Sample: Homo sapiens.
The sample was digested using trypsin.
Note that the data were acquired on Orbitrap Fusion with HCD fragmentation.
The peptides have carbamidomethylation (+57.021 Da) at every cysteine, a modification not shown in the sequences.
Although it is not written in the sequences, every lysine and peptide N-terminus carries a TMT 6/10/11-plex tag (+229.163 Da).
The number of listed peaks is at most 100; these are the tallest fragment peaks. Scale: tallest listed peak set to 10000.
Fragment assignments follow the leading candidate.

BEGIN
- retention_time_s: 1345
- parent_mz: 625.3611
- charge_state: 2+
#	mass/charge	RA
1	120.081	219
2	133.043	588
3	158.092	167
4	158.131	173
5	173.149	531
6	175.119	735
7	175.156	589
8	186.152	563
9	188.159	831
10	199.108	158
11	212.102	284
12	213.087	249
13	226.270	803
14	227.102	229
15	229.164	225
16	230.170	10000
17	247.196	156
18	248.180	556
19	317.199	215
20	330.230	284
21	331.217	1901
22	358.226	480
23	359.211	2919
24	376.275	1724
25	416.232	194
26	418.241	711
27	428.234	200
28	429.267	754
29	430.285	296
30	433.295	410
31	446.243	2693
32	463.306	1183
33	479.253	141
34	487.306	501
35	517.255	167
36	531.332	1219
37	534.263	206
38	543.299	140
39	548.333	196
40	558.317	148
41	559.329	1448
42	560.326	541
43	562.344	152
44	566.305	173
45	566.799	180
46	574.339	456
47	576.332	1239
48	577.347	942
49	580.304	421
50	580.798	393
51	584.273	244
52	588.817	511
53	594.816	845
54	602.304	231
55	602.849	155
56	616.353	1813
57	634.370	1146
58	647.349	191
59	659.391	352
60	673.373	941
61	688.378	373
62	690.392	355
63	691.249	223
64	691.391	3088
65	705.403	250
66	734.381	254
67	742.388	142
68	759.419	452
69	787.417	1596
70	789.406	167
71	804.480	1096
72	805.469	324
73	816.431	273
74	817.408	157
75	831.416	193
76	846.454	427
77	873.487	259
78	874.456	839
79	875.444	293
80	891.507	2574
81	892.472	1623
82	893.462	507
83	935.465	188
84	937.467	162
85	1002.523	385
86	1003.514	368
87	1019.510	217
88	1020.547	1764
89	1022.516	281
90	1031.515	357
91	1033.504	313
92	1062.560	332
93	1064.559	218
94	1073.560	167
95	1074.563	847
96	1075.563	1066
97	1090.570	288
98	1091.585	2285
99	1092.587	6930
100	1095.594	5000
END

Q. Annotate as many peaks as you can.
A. y1 at 376.275, y2 at 463.306, y3 at 577.347, y4 at 634.370, y5 at 691.391, y6 at 804.480, y7 at 891.507, b1 at 359.211, b2 at 446.243, b3 at 559.329, b4 at 616.353, b5 at 673.373, b6 at 787.417, b7 at 874.456, y3-NH3 at 560.326, y7-H2O at 873.487, b2-H2O at 428.234, a1 at 331.217, a3 at 531.332, a6 at 759.419, a7 at 846.454, whole tag at 230.170

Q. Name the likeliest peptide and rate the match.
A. ESLGGNSK, 99%

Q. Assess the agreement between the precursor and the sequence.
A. The calculated m/z comes out at 625.3613, for an error of -0.3 ppm.

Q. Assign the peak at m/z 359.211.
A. The m/z 359.211 peak is b1, meaning the first residue (E), charge 1+.

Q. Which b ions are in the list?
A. b1, b2, b3, b4, b5, b6 and b7.

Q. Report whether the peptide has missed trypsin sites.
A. None were missed.